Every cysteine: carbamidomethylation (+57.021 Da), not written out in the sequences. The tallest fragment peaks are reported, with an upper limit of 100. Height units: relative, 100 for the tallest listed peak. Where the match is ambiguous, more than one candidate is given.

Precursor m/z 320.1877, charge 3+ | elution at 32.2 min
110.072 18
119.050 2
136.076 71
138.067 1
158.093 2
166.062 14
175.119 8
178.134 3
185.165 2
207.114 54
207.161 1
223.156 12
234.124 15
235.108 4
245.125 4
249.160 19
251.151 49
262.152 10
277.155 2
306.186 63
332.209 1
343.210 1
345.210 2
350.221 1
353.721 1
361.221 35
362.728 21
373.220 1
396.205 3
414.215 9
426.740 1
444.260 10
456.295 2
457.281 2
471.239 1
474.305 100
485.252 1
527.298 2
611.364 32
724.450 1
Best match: AYIHLVSR
P(correct): 99%
Calculated monoisotopic mass: 957.5396 Da; Backbone bonds with an ion: 7 of 7; Source protein: Kallikrein-6 (KLK6, Q92876); Protein positions: 158-165; Taxon: Homo sapiens; Neutral mass: 957.541 Da; Order taken from the database: none
Explained peaks:
  474.305 y4
  136.076 immonium Y
  306.186 y5^2+
  207.114 a2
  251.151 int IH
  361.221 y3
  611.364 y5
  362.728 y6^2+
  249.160 int YI-CO
  110.072 immonium H
  234.124 b4-H2O^2+
  223.156 int IH-CO
  444.260 y7^2+
  262.152 y2
  414.215 int YIH
  175.119 y1
  235.108 b2
  245.125 y2-NH3
  277.155 int YI
  456.295 y4-H2O
  527.298 int YIHL
  457.281 y4-NH3
  158.093 y1-NH3
  343.210 y3-H2O
  350.221 int HLV
  724.450 y6
  353.721 y6-H2O^2+
  485.252 b4

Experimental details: Source species: Homo sapiens. Fragment ions were generated by HCD.